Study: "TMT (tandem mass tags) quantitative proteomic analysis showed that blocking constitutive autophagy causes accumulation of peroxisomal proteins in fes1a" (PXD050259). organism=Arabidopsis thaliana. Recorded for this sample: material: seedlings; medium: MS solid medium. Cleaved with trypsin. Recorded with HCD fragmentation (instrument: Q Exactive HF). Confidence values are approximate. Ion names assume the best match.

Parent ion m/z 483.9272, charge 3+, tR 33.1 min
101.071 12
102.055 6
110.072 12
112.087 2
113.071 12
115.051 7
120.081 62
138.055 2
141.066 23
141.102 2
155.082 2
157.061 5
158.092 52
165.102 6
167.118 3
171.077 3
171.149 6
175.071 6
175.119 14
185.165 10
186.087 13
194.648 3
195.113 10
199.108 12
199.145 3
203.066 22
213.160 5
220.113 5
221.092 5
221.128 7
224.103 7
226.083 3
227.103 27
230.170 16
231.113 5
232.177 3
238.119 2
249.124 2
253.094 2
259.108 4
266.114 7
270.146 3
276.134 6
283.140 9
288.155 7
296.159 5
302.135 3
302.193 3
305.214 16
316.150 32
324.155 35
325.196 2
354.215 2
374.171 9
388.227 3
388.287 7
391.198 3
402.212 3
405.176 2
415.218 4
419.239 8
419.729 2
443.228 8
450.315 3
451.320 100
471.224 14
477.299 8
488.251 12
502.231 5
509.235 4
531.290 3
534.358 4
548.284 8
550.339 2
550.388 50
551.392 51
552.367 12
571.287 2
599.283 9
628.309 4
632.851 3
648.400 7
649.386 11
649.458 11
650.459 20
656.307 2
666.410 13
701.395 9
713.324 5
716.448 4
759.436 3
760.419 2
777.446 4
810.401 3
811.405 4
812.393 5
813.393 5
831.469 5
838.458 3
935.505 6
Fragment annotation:
451.320	y1 +K(tmtpro)
552.367	y2 +T
666.410	y3 +N
632.851	y8++
186.087	b2 +NA
283.140	b3 +P
509.235	b5 +PE
656.307	b6 +F
534.358	y2-H2O
648.400	y3-H2O
649.386	y3-NH3
325.196	y3-NH3++
777.446	y4-NH3
266.114	b3-NH3
158.092	a2
628.309	a6
324.155	internal PPE
374.171	internal PEF
405.176	internal EFQ
471.224	internal PPEF
502.231	internal PEFQ
599.283	internal PPEFQ
713.324	internal PPEFQN
101.071	Q immonium
102.055	E immonium
120.081	F immonium
305.214	tag ion
Putative peptide: NAPPEFQNTK(tmtpro)
Reliability: confident, 99%
PTMs: a TMTpro tag on K10; Chemical formula: C58[13C]7H101N15[15N]2O20; Precursor error: +0.9 ppm; Share of listed intensity explained: 42%; Backbone bonds with an ion: 7 of 9; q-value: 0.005; Source protein: Oxygen-evolving enhancer protein 1-1, chloroplastic (PSBO1, P23321); Protein positions: 153-162; Protein's organism: Arabidopsis thaliana; Measured neutral mass: 1448.760 Da; Stretches of unproven order: N1-A2, P4-E5